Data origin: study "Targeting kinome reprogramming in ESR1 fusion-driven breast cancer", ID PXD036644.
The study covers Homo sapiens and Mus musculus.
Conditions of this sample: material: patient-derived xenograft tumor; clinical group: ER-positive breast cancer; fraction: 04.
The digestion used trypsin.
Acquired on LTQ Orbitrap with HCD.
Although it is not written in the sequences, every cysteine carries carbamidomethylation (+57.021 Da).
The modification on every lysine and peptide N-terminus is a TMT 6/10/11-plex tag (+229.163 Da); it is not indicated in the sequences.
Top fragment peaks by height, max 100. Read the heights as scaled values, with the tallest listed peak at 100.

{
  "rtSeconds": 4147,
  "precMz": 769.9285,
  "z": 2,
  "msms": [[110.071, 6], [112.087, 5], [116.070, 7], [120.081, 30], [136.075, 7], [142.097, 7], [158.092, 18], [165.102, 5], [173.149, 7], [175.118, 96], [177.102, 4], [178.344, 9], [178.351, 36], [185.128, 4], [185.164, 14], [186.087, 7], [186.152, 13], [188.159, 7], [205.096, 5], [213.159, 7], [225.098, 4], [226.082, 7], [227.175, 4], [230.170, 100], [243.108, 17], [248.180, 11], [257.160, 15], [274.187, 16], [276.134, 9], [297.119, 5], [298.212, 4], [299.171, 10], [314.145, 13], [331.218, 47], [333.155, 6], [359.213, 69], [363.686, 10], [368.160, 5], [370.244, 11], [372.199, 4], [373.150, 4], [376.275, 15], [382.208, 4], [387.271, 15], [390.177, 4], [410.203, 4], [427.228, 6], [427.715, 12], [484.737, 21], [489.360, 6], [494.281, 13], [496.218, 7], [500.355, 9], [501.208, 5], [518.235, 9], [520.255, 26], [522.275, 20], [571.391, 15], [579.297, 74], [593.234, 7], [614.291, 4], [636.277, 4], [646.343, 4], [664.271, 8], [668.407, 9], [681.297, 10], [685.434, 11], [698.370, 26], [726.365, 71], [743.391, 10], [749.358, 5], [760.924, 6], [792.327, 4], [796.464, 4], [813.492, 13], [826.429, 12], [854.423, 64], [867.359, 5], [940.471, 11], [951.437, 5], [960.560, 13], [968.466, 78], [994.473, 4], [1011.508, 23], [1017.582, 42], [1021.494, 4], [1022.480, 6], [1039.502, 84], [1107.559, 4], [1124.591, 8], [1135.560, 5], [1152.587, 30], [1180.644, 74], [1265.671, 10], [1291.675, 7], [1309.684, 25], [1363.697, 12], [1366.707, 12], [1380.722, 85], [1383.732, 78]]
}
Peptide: EYGFQNAILVR
ID confidence: 50%
Alternative assignments: EYGFQNALIVR 50%
Leucine and isoleucine cannot be told apart here.
Precursor neutral mass: 1537.842 Da
Fragment annotation, assuming the first:
- 175.12: y1
- 274.19: y2
- 387.27: y3
- 500.36: y4
- 571.39: y5
- 685.43: y6
- 813.49: y7
- 960.56: y8
- 1017.58: y9
- 1180.64: y10
- 359.21: b1
- 522.28: b2
- 579.30: b3
- 726.37: b4
- 854.42: b5
- 968.47: b6
- 1039.50: b7
- 1152.59: b8
- 1265.67: b9
- 158.09: y1-17
- 257.16: y2-17
- 370.24: y3-17
- 668.41: y6-17
- 796.46: y7-17
- 951.44: b6-17
- 1021.49: b7-18
- 1022.48: b7-17
- 1135.56: b8-17
- 331.22: a1
- 494.28: a2
- 698.37: a4
- 826.43: a5
- 940.47: a6
- 1011.51: a7
- 1124.59: a8
- 760.92: precursor-18(2+)
- 177.10: internal GF-28
- 185.13: internal AI
- 185.16: internal LV-28
- 186.09: internal NA
- 205.10: internal GF
- 213.16: internal LV
- 227.18: internal IL
- 243.11: internal QN
- 276.13: internal FQ
- 298.21: internal AIL
- 299.17: internal NAI
- 314.15: internal QNA
- 333.16: internal GFQ
- 368.16: internal YGF
- 390.18: internal FQN
- 427.23: internal QNAI
- 496.22: internal YGFQ
- 112.09: imm R-17
- 120.08: imm F
- 136.08: imm Y
- 230.17: whole tag